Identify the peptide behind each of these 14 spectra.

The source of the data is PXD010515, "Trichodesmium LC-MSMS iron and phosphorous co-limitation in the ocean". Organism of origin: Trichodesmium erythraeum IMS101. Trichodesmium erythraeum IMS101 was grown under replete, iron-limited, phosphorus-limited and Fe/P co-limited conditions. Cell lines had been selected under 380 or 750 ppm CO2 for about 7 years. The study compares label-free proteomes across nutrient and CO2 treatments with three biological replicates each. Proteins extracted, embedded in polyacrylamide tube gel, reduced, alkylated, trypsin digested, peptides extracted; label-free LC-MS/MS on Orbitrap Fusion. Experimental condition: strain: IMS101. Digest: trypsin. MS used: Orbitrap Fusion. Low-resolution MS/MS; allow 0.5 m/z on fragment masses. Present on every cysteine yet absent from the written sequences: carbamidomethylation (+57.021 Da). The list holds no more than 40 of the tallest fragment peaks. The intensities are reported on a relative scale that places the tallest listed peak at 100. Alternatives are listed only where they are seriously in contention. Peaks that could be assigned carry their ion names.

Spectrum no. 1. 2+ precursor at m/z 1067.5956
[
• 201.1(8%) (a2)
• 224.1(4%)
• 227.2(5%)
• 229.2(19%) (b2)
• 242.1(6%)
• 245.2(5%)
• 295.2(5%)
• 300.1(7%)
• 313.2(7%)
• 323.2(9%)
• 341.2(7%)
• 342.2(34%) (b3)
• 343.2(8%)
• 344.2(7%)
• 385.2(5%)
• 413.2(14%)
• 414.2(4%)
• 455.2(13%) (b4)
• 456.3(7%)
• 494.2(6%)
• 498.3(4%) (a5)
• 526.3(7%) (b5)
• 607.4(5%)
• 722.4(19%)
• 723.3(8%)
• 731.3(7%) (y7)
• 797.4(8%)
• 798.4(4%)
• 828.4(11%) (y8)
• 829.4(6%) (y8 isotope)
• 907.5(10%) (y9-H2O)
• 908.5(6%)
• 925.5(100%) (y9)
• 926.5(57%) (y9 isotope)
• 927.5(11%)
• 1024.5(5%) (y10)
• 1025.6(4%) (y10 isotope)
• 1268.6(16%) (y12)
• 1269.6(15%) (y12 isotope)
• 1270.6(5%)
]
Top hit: DIILAPGSVPFVPPGIELDGK [fairly confident]
Error: +2.1 ppm | Residues whose order the peaks leave open: D1-I2, P6-V9, P10-F11, G15-K21

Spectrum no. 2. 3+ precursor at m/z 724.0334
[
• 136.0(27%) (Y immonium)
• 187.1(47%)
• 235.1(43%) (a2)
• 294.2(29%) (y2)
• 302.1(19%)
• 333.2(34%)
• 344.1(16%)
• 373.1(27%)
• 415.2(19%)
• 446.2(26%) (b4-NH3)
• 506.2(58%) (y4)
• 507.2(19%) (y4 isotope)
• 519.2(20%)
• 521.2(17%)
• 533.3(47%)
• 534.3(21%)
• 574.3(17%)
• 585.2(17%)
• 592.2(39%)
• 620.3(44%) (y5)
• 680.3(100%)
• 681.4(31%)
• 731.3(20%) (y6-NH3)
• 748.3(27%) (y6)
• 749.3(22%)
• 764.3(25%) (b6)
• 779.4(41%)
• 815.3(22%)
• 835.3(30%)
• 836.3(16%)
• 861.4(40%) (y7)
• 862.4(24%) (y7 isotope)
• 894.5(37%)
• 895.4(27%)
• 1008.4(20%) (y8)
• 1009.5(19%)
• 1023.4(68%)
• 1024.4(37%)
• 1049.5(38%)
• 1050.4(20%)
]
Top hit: VYEAWDLALTFIQNPDFK [fairly confident]
Error: +0.1 ppm | Residues whose order the peaks leave open: V1-D6, L7-T10, P15-D16, F17-K18

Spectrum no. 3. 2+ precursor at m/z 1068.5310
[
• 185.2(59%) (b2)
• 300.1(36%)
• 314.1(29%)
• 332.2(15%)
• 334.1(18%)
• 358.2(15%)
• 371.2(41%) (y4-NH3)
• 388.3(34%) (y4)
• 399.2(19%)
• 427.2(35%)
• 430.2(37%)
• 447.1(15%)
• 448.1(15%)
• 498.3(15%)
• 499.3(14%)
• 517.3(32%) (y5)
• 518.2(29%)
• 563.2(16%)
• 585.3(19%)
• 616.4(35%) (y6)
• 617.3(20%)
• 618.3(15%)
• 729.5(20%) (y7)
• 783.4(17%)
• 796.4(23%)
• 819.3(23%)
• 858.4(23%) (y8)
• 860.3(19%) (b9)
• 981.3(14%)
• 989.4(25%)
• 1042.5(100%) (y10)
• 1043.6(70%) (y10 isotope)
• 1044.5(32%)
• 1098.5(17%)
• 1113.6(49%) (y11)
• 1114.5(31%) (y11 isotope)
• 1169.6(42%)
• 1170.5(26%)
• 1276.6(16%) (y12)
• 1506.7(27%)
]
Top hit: IAIDAM(+15.99)GGDYAPSEIVEGAIK [fairly confident]
Error: +0.8 ppm | Residues whose order the peaks leave open: I1-A2, I3-D9, P12-S13, G18-K21

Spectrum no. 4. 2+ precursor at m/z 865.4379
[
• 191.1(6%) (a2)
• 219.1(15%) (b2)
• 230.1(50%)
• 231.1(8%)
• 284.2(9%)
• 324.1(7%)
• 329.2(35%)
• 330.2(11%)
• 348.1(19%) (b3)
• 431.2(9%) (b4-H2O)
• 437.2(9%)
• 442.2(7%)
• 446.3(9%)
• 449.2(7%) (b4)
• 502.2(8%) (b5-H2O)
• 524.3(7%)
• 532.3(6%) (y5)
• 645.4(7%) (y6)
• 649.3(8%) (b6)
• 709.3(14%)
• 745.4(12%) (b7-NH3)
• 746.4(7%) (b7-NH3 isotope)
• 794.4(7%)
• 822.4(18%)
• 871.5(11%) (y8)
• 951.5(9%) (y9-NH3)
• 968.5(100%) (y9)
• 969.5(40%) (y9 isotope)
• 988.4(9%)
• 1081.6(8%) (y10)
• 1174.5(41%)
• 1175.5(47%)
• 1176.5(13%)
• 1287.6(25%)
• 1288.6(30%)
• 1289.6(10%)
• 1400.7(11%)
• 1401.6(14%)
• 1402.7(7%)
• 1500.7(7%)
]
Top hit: M(+15.99)AETAEIPPELSNAIK [confident]
Error: +0.5 ppm | Residues whose order the peaks leave open: M1-A2, A5-E6, P9-E10, S12-K16

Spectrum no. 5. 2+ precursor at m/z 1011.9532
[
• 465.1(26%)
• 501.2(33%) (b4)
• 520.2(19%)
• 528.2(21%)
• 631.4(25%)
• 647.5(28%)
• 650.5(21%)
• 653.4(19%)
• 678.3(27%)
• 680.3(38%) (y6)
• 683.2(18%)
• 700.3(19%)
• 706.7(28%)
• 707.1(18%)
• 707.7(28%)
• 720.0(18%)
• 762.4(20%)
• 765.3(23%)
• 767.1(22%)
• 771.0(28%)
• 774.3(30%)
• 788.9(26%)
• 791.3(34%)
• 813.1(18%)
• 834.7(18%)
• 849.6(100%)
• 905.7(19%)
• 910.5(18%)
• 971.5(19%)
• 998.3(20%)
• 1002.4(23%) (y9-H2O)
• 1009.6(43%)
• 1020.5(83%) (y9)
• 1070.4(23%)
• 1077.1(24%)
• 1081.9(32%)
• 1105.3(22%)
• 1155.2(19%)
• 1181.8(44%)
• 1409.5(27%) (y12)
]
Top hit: DHTM(+15.99)IFNQPDQPGTYSR [fairly confident]
Error: +0.8 ppm | Residues whose order the peaks leave open: D1-M4, F6-Q8, P9-Q11, P12-R17

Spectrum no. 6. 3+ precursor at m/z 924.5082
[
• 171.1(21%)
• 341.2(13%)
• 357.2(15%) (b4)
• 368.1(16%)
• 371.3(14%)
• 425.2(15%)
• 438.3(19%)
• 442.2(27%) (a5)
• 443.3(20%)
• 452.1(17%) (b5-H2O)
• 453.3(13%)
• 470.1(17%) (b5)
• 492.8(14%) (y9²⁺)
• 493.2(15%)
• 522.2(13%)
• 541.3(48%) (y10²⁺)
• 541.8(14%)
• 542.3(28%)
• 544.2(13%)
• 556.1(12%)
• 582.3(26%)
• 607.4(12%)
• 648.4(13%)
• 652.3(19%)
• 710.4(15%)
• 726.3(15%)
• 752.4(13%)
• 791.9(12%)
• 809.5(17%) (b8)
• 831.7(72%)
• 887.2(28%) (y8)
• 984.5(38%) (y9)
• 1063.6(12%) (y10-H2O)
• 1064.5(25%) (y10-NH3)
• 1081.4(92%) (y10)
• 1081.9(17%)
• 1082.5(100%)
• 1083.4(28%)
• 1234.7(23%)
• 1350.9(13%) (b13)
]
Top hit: EGIGIPEILESIVQLVPPPQDTIGEK [fairly confident]
Error: +0.8 ppm | Residues whose order the peaks leave open: E1-G4, P6-I8, L9-V13, Q14-V16, P19-K26

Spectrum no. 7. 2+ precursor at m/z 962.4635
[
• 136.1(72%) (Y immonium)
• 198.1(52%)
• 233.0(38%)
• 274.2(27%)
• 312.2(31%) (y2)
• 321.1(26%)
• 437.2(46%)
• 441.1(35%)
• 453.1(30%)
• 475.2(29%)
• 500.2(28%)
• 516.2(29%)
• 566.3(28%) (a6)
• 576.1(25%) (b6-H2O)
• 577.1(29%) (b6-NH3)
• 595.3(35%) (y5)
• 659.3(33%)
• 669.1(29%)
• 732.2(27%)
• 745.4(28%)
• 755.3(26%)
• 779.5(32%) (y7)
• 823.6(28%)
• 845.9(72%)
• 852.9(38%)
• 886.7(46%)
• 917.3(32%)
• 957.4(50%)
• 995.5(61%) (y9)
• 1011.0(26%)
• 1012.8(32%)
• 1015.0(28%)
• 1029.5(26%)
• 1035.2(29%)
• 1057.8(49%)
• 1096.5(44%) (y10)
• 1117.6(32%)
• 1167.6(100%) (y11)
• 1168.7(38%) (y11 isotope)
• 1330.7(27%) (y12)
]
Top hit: SDGGYNYATTDLAALVHR [fairly confident]
Error: +0.1 ppm | Residues whose order the peaks leave open: S1-N6, T10-D11, L12-A13, A14-V16, H17-R18

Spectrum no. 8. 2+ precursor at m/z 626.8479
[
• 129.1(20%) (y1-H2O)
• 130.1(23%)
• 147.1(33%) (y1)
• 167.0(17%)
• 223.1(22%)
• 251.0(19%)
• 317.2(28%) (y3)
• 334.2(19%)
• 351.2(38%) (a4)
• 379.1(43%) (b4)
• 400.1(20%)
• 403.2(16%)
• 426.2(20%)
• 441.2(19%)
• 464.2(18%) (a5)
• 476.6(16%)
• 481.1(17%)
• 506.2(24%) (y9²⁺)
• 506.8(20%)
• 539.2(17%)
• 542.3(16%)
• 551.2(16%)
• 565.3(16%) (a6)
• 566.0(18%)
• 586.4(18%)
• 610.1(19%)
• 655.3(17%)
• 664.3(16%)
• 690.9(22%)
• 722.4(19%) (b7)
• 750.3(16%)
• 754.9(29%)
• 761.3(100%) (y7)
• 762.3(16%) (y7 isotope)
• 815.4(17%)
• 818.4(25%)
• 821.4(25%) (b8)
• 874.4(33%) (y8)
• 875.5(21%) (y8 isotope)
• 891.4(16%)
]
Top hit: LGAHITEVDGIK [confident]
Error: -0.8 ppm | Residues whose order the peaks leave open: L1-A3, T6-E7, G10-I11

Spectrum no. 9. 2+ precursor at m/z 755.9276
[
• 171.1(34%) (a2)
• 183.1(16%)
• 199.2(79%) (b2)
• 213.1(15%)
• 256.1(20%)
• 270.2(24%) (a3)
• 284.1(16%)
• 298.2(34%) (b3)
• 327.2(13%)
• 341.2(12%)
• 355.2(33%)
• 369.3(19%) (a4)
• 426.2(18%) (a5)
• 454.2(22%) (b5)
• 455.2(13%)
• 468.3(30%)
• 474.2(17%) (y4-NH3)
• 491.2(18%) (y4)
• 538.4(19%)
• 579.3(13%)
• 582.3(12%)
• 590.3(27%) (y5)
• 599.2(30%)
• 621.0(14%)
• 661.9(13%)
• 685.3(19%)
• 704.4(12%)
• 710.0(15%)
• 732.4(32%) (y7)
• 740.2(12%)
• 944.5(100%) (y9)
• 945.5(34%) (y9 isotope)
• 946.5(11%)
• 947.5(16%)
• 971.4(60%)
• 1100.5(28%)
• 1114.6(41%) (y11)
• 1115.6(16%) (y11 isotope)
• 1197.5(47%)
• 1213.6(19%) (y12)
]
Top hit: VVVVGLPDAAVQESK [confident]
Error: +0.3 ppm | Residues whose order the peaks leave open: P7-D8, Q12-K15

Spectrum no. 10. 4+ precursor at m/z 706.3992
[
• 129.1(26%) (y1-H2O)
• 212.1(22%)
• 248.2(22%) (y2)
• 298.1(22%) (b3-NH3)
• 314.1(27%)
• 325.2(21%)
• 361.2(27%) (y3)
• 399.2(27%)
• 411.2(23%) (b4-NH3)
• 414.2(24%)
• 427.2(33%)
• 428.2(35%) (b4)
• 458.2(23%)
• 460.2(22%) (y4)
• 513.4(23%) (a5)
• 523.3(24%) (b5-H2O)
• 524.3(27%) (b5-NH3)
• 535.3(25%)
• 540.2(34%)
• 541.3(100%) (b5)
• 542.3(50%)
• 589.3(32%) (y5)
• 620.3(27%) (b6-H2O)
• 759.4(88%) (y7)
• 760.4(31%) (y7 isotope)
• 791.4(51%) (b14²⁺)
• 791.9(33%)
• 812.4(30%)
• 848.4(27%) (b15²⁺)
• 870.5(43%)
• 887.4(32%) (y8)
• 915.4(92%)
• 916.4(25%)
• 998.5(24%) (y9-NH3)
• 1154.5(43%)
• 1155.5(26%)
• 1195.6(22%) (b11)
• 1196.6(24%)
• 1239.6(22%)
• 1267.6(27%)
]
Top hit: KSVLLPEAEDLKEEILQQGLEVITK [fairly confident]
Error: -0.4 ppm | Residues whose order the peaks leave open: K1-L4, P6-L11, K12-E14, L16-Q17, G19-L20, T24-K25

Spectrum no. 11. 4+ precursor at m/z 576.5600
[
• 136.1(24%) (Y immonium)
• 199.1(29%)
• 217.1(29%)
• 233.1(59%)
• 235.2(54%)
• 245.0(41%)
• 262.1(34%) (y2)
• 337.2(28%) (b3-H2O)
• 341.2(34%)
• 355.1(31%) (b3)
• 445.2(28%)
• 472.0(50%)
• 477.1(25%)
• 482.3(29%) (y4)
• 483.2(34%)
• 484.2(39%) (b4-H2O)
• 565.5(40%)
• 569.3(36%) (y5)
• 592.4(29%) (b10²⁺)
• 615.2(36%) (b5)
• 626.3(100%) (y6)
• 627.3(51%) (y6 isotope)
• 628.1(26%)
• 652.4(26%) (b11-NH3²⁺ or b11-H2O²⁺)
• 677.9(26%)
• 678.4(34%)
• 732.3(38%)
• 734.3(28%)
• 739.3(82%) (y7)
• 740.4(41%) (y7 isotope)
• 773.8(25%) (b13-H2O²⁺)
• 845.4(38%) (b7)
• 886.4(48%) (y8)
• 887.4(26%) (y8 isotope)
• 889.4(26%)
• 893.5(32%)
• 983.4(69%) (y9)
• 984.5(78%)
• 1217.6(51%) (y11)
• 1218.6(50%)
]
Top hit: QLLFIDDKIPHPFLGSGYSR [confident]
Error: -0.0 ppm | Residues whose order the peaks leave open: Q1-L3, F4-I5, K8-I9, G17-Y18, S19-R20

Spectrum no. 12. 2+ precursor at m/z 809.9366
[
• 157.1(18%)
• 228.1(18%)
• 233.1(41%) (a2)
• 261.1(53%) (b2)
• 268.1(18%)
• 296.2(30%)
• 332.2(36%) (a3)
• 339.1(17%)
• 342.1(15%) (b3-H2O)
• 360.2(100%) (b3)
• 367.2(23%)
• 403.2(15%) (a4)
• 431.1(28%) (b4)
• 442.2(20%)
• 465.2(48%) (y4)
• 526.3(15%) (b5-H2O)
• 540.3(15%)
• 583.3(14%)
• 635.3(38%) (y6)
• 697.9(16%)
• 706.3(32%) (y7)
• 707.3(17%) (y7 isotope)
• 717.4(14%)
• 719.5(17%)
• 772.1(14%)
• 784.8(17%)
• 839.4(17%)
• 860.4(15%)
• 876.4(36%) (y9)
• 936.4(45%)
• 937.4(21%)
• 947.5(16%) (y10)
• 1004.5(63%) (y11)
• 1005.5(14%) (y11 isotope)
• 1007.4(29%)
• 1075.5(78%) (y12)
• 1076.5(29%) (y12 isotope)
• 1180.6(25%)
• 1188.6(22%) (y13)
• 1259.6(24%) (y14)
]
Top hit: M(+15.99)LVAIAGAGLAGLSCAK [confident]
Error: +0.3 ppm | Residues whose order the peaks leave open: M1-L2, G9-L10, G12-L13, S14-K17

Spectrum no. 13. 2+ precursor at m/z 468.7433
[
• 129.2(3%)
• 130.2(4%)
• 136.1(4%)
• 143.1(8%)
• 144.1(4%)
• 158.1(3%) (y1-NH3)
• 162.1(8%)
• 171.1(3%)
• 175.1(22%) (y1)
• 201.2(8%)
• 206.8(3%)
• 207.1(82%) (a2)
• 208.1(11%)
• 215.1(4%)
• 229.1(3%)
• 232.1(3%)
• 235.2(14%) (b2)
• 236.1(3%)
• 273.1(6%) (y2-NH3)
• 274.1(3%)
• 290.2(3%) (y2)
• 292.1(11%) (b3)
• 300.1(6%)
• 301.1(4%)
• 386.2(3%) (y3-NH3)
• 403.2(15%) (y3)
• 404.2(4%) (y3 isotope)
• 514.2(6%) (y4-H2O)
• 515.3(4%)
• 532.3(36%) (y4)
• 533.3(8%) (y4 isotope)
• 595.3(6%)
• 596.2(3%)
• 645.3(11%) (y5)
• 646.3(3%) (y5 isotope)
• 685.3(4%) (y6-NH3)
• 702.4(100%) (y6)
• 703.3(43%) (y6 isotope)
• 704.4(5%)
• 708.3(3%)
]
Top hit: SFGIELDR [confident]
Error: +0.9 ppm | Residues whose order the peaks leave open: S1-F2

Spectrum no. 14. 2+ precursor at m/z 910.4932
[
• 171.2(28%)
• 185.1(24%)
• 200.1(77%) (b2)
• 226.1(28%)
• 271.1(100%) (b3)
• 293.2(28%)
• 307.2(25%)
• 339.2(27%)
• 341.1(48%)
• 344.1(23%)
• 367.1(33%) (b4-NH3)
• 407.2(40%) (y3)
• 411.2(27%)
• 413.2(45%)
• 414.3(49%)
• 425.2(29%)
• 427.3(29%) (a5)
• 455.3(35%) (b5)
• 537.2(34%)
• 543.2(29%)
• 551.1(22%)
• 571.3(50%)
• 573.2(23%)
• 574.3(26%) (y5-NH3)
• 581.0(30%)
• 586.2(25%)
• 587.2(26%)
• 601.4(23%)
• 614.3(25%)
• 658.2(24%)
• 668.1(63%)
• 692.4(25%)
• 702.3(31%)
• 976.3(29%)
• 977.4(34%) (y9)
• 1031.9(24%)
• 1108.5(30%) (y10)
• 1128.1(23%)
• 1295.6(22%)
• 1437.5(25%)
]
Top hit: AQALAAWMSGLELAFIK [fairly confident]
Error: +0.9 ppm | Residues whose order the peaks leave open: A1-Q2, L4-A5, A6-W7, S9-A14, F15-K17